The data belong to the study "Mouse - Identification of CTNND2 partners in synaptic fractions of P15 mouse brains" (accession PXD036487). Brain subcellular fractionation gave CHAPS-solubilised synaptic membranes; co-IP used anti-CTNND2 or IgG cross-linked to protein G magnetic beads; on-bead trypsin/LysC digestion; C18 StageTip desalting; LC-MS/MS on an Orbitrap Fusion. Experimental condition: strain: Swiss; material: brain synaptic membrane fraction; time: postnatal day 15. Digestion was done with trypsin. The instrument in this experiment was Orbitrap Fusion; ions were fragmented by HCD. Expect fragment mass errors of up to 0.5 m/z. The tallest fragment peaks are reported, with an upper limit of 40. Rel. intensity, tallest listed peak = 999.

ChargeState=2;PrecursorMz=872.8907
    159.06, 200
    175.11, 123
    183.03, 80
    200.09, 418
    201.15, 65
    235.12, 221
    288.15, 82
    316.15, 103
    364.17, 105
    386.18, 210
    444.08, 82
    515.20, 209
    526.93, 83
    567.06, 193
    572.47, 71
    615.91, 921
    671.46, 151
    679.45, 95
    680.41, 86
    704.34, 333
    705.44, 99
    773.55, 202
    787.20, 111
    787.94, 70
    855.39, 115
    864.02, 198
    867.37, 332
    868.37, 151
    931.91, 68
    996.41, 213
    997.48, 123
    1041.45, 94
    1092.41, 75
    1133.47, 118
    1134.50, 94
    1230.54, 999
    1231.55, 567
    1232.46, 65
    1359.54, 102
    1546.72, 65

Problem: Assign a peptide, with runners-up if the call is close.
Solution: AQWEPHEYPATMER, 99%

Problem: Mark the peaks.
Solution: 159.06 (imm W) | 175.11 (y_1) | 183.03 (b_2-17) | 200.09 (b_2) | 386.18 (b_3) | 515.20 (b_4) | 615.91 (y_10(2+)) | 671.46 (y_11-18(2+)) | 704.34 (y_6) | 705.44 (y_6+i) | 773.55 (y_12(2+)) | 864.02 (precursor-18(2+)) | 867.37 (y_7) | 868.37 (y_7+i) | 996.41 (y_8) | 997.48 (y_8+i) | 1041.45 (b_8) | 1133.47 (y_9) | 1134.50 (y_9+i) | 1230.54 (y_10) | 1231.55 (y_10+i) | 1359.54 (y_11)

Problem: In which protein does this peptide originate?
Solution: WD repeat-containing protein 81 (Wdr81, Q5ND34), residues 467 to 480.

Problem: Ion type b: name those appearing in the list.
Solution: b2, b3, b4 and b8.